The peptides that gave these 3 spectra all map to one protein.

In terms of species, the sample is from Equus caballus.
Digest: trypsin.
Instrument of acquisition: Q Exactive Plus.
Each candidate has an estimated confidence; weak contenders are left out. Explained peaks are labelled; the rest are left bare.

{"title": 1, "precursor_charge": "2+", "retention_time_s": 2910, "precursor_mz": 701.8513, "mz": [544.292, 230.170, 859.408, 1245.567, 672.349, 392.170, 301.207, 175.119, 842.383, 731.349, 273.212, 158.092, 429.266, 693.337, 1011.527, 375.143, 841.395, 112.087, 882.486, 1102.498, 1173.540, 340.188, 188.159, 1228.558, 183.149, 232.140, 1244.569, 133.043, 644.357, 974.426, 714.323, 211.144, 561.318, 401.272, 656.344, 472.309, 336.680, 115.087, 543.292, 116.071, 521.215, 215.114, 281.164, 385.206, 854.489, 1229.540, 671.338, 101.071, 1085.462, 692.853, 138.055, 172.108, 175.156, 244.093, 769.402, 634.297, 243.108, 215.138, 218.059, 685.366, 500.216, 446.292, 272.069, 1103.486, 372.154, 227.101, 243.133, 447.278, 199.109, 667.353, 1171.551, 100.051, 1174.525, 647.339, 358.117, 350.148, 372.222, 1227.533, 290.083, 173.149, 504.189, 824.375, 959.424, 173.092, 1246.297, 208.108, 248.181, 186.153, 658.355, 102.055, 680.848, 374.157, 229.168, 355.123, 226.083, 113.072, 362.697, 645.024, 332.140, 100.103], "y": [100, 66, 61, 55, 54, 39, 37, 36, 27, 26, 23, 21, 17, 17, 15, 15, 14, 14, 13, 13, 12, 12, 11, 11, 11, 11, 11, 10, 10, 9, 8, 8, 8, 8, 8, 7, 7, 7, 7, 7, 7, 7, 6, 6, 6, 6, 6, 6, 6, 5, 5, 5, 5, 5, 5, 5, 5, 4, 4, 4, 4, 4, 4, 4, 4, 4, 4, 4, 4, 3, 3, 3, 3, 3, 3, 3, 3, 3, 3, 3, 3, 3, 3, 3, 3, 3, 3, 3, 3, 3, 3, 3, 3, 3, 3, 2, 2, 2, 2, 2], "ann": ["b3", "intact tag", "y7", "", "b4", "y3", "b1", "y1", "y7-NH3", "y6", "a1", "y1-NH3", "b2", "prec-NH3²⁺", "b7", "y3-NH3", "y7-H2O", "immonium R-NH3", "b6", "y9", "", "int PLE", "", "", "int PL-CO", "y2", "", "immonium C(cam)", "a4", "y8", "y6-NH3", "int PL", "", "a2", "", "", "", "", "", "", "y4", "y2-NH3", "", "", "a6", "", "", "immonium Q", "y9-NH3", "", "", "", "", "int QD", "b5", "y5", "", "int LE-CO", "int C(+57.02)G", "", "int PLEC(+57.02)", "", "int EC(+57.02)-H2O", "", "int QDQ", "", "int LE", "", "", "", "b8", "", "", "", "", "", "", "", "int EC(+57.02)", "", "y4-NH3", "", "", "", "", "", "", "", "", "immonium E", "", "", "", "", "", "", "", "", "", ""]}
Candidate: (+229.16)-AQDQPLEC(+57.02)GR 99%

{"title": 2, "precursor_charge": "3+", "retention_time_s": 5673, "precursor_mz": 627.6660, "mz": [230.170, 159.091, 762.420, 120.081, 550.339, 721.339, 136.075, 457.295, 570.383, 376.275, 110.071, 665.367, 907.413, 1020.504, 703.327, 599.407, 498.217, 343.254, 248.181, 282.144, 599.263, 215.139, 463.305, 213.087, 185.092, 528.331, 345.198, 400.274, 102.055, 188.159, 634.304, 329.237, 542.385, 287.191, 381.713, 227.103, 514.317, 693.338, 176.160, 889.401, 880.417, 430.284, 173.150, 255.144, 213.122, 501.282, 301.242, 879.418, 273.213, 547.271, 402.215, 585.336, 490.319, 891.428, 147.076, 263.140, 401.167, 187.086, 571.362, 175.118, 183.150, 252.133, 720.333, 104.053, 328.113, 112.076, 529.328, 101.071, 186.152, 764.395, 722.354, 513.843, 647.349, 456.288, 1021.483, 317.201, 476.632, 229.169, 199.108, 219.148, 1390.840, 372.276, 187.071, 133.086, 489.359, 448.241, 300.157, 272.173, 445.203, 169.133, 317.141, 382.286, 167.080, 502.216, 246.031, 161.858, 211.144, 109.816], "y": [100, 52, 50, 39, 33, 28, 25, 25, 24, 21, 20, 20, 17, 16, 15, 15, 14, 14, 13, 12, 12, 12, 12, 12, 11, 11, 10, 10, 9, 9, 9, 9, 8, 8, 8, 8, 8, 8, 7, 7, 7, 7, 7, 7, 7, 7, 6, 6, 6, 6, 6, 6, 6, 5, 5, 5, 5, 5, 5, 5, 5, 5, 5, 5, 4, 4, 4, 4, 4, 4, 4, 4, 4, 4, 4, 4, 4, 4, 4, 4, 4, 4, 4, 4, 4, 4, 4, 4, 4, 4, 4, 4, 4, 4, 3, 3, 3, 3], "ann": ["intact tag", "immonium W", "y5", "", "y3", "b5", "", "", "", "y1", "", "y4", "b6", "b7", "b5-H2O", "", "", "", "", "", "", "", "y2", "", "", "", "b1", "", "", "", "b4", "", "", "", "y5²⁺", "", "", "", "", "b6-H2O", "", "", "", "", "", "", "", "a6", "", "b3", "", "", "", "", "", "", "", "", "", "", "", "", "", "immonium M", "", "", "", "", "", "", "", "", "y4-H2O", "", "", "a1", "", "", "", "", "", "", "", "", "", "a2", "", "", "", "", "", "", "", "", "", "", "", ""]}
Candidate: (+229.16)-DMASSWLVPDSSK(+229.16) 99%

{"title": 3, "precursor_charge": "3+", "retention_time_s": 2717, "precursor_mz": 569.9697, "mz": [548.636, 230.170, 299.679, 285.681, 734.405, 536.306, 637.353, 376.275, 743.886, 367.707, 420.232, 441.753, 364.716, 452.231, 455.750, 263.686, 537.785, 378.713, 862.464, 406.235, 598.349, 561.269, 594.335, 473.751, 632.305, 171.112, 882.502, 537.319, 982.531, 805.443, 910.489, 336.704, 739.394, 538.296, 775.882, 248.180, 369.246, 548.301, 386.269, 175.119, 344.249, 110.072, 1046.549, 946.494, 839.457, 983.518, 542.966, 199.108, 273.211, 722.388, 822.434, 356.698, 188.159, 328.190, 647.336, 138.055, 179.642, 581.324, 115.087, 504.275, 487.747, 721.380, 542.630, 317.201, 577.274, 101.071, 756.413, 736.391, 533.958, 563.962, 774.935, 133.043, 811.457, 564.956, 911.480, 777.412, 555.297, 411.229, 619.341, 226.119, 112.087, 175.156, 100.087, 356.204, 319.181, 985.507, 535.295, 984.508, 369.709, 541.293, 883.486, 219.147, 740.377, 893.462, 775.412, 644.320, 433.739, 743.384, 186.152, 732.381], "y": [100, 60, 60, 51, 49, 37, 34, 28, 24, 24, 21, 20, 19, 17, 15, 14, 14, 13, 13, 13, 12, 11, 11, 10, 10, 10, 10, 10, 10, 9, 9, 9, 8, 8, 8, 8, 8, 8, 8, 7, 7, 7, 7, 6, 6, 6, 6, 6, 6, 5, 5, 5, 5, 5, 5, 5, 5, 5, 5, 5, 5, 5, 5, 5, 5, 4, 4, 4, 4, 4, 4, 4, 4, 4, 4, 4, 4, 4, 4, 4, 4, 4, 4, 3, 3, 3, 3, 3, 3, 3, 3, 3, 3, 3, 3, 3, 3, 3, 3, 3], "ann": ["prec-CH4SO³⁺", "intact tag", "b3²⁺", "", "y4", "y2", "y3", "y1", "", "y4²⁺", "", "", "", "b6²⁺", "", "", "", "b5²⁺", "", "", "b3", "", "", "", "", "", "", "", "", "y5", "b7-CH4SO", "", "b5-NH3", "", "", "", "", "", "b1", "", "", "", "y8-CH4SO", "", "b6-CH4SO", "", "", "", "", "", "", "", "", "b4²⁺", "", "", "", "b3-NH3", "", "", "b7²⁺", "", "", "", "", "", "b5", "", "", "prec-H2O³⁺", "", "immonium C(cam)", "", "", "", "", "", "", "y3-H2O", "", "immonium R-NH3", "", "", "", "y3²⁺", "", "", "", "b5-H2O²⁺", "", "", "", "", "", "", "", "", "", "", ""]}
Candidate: (+229.16)-RPDGTM(+15.99)APTC(+57.02)K(+229.16) 99%

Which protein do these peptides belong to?
Mucin 5AC, oligomeric mucus/gel-forming (A0A9L0SP35).